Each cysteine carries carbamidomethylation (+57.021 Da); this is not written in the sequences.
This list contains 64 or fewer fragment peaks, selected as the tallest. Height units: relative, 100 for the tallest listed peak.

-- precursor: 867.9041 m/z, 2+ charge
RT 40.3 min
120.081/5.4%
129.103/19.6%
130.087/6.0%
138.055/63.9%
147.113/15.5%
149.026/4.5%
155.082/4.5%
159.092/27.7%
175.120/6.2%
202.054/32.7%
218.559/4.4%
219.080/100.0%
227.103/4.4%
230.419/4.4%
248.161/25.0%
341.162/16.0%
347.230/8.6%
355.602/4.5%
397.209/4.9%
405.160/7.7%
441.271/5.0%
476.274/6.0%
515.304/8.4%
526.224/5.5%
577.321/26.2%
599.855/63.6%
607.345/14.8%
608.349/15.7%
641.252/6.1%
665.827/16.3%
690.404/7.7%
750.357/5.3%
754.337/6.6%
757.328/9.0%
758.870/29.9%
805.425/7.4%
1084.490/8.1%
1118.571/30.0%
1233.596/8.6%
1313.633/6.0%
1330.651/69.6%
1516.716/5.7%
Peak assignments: 147.113 is y1, 248.161 is y2, 347.230 is y3, 476.274 is y4, 577.321 is y5, 690.404 is y6, 805.425 is y7, 1118.571 is y10, 1233.596 is y11, 1330.651 is y12, 665.827 is y12²⁺, 758.870 is y13²⁺, 219.080 is b2, 405.160 is b3, 129.103 is y1-H2O, 130.087 is y1-NH3, 1313.633 is y12-NH3, 750.357 is y13-NH3²⁺, 155.082 is b2-CH4SO, 341.162 is b3-CH4SO, 526.224 is int PDGQQ, 641.252 is int PDGQQD, 159.092 is Imm-W
Leading candidate: AM(ox)WPDGQQDITEVTK
Probability correct: 99%
PTMs: oxidation on M2
Formula: C74H115N19O27S
Protein: Unconventional myosin-Ig (MYO1G, B0I1T2)
Residues: 557-571
Neutral mass: 1733.794 Da
Residues the ladder does not order: A1-M2, G6-Q8

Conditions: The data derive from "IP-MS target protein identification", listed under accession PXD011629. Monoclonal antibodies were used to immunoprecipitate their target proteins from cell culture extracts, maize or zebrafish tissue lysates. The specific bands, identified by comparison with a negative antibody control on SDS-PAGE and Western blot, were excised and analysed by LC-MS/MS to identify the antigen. The digest was prepared with trypsin. How were the ions fragmented? By HCD.